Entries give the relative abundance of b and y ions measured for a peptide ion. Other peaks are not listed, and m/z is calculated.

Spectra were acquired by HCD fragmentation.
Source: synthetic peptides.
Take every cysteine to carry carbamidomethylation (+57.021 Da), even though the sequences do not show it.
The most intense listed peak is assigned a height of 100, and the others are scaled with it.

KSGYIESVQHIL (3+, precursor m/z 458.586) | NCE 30
132.10 93 <y1>; 216.13 13 <b2>
245.19 16 <y2>; 305.19 12 <y5^2+>
339.68 4 <b6^2+>; 348.71 6 <y6^2+>
382.24 42 <y3>; 436.22 100 <b4>
510.30 42 <y4>; 549.30 91 <b5>
609.37 19 <y5>; 678.35 29 <b6>
696.40 54 <y6>; 765.38 20 <b7>
825.45 12 <y7>; 992.50 5 <b9>

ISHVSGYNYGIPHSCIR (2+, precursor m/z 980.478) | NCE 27
175.12 12 <y1>; 338.18 32 <b3>
437.25 25 <b4>; 524.28 9 <b5>
744.37 8 <b7>; 769.38 100 <y6>
880.42 23 <y15^2+>; 923.94 15 <y16^2+>
939.48 18 <y8>; 1102.55 11 <y9>
1191.58 58 <b11>; 1216.59 18 <y10>
1436.67 14 <y12>; 1523.71 40 <y13>
1622.77 15 <y14>

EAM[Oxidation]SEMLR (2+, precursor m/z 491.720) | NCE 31
175.12 54 <y1>; 288.20 20 <y2>
391.68 7 <y6^2+>; 419.24 43 <y3>
427.20 4 <y7^2+>; 548.29 29 <y4>
635.32 100 <y5>; 782.35 19 <y6>

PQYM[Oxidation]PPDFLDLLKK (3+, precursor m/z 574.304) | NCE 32
147.11 67 <y1>; 226.12 40 <b2>
275.21 26 <y2>; 388.29 12 <y3>
389.18 22 <b3>; 438.78 17 <y7^2+>
501.38 24 <y4>; 536.22 100 <b4>
593.35 68 <y10^2+>; 616.40 49 <y5>
666.87 16 <y11^2+>; 729.49 38 <y6>
748.40 26 <y12^2+>; 845.35 38 <b7>
876.56 12 <y7>; 991.58 18 <y8>
1088.64 16 <y9>; 1185.69 21 <y10>

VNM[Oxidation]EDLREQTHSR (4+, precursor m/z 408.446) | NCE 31
175.12 21 <y1>; 200.11 10 <y3^2+>
214.12 7 <b2>; 262.15 18 <y2>
342.85 74 <y8^3+>; 381.20 8 <y9^3+>
399.21 19 <y3>; 457.23 14 <y7^2+>
473.22 16 <y11^3+>; 486.22 4 <b12^3+>
500.26 11 <y4>; 513.78 100 <y8^2+>
571.29 80 <y9^2+>; 628.32 9 <y5>
635.81 90 <y10^2+>; 709.33 11 <y11^2+>
757.36 5 <y6>

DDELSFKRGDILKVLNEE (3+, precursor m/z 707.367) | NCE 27
148.06 34 <y1>; 231.06 54 <b2>
277.10 15 <y2>; 360.10 100 <b3>
391.15 18 <y3>; 473.19 18 <b4>
496.25 9 <b8^2+>; 504.23 9 <y4>
524.76 4 <b9^2+>; 560.22 7 <b5>
582.27 57 <b10^2+>; 603.30 6 <y5>
638.81 9 <b11^2+>; 643.36 24 <y11^2+>
695.35 19 <b12^2+>; 731.39 8 <y6>
759.40 15 <b13^2+>; 780.94 24 <y13^2+>
808.94 22 <b14^2+>; 824.46 89 <y14^2+>
844.48 7 <y7>; 865.48 29 <b15^2+>
881.00 39 <y15^2+>; 922.50 20 <b16^2+>
945.52 18 <y16^2+>; 957.56 8 <y8>
987.02 15 <b17^2+>; 1003.03 1 <y17^2+>
1129.61 2 <y10>

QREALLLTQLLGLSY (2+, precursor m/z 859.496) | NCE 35
182.08 96 <y1>; 269.11 100 <y2>
412.75 39 <b7^2+>; 463.28 26 <b8^2+>
485.25 12 <b4>; 527.31 74 <b9^2+>
583.85 51 <b10^2+>; 598.33 40 <b5>
668.90 14 <b12^2+>; 711.41 89 <b6>
824.50 73 <b7>; 925.55 28 <b8>
1053.61 87 <b9>; 1166.69 57 <b10>
1279.77 52 <b11>; 1336.79 56 <b12>
1449.88 15 <b13>

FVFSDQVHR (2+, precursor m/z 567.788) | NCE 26
175.12 8 <y1>; 247.14 39 <b2>
312.18 9 <y2>; 327.67 1 <y5^2+>
371.19 3 <y6^2+>; 394.21 4 <b3>
411.25 4 <y3>; 444.72 58 <y7^2+>
480.73 1 <b8^2+>; 481.24 2 <b4>
494.25 11 <y8^2+>; 539.30 10 <y4>
596.27 1 <b5>; 654.33 11 <y5>
724.33 2 <b6>; 741.36 33 <y6>
823.40 2 <b7>; 888.43 100 <y7>
960.46 4 <b8>; 987.50 4 <y8>

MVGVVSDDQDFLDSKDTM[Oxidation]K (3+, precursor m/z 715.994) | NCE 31
147.11 88 <y1>; 231.12 100 <b2>
288.14 86 <b3>; 387.21 31 <b4>
395.20 40 <y3>; 638.32 20 <y5>
725.35 62 <y6>; 787.34 27 <y13^2+>
830.85 96 <y14^2+>; 840.38 43 <y7>
880.39 87 <y15^2+>; 953.46 56 <y8>
958.43 52 <y17^2+>; 1100.53 36 <y9>
1215.56 23 <y10>

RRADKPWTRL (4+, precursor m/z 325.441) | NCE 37
132.10 4 <y1>; 157.11 17 <b2^2+>
192.63 4 <b3^2+>; 250.14 100 <b4^2+>
288.20 10 <y2>; 314.19 23 <b5^2+>
384.25 4 <b3>; 389.25 40 <y3>
499.27 9 <b4>; 575.33 24 <y4>
672.38 7 <y5>

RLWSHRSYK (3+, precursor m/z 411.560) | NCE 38
147.11 88 <y1>; 270.19 100 <b2>
418.74 61 <b6^2+>; 456.27 39 <b3>
462.25 37 <b7^2+>; 543.30 73 <b4>
553.31 57 <y4>; 680.36 44 <b5>
777.40 33 <y6>

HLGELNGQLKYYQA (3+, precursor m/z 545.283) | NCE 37
218.11 5 <y2>; 251.15 100 <b2>
308.17 8 <b3>; 332.67 4 <b6^2+>
437.21 66 <b4>; 550.30 36 <b5>
664.34 9 <b6>; 721.36 22 <b7>
849.42 24 <b8>; 962.51 27 <b9>